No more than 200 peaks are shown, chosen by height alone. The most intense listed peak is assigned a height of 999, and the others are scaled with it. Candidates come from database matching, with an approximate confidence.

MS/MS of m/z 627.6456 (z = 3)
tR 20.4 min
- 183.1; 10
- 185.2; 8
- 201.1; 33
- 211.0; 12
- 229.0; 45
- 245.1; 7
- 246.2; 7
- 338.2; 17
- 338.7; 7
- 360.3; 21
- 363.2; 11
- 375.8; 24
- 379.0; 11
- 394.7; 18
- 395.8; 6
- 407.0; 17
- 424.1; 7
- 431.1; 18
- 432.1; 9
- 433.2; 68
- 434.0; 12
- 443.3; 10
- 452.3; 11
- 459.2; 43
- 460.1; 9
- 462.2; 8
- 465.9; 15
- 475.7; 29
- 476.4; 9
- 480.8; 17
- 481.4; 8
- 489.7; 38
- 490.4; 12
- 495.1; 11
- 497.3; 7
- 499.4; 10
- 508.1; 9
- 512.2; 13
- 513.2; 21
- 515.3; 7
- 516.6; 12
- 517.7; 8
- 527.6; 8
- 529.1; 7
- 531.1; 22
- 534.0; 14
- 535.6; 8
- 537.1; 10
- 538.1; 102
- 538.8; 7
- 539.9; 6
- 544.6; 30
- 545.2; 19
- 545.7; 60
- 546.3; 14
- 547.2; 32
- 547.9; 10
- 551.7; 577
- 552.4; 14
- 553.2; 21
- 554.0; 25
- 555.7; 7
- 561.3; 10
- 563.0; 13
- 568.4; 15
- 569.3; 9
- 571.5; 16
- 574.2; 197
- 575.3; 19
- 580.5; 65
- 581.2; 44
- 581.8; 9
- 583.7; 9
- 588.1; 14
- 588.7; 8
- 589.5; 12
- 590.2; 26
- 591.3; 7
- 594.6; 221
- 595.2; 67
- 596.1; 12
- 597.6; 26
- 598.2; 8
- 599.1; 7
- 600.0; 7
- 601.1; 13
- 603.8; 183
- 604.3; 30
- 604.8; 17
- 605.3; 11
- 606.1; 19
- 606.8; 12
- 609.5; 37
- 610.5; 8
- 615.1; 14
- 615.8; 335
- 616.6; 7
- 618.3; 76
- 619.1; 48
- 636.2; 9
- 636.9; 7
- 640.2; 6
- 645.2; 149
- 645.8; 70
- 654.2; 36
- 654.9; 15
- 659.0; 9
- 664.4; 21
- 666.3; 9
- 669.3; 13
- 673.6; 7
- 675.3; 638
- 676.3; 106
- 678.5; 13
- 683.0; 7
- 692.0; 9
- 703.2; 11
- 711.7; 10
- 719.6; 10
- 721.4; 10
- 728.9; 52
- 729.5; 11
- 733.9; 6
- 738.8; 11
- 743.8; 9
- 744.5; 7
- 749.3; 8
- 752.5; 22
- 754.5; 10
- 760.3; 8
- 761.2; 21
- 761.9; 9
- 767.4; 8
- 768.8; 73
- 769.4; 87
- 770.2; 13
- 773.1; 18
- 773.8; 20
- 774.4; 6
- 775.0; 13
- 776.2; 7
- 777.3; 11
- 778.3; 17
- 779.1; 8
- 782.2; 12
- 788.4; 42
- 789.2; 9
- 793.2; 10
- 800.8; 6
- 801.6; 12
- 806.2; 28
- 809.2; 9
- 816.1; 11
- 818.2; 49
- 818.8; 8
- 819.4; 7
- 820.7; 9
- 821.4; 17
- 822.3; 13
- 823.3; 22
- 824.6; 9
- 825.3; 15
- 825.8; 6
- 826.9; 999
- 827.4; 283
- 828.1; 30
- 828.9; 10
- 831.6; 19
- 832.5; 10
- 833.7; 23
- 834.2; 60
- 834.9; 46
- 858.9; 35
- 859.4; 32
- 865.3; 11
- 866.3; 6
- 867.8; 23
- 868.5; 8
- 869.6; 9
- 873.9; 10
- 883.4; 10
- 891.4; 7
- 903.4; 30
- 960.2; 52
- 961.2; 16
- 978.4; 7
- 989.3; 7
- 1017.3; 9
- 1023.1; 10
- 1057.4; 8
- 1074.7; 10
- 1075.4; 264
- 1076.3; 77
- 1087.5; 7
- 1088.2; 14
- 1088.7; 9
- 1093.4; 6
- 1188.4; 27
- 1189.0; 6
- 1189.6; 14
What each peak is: 201.1 = a2, 360.3 = y3, 459.2 = y4, 460.1 = y4 M+1, 489.7 = b9²⁺, 538.1 = b10-H2O²⁺, 551.7 = y15³⁺, 574.2 = y5, 575.3 = y5 M+1, 594.6 = b11-H2O²⁺, 603.8 = b11²⁺, 645.2 = b6-H2O or b12-H2O²⁺, 675.3 = y6, 676.3 = y6 M+1, 728.9 = y13²⁺, 769.4 = y14-H2O²⁺, 788.4 = y7, 789.2 = y7 M+1, 826.9 = y15²⁺, 903.4 = y8, 1075.4 = b10-H2O, 1076.3 = b10-H2O M+1
Shortlist:
1. EVPVTHEGEDITDVNVK | 99%
Modifications: none
Chemical formula: C80H129N21O31
Calculated mass: 1879.9163 Da
Matched intensity: 53%
Bond coverage: 8 of 16
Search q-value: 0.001
Protein match: DUF293 domain protein (imd2, Q9HR28)

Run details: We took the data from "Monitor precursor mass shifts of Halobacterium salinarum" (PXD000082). The study's record names Halobacterium salinarum and Homo sapiens. Recorded for this sample: strain: NRC-1; material: gas vesicle-depleted cell lysate; medium: complex Halobacterium medium with trace metals (CM+). Proteolytic enzyme: trypsin. Acquired on LTQ Orbitrap with CID. Low-resolution MS/MS; allow 0.5 m/z on fragment masses.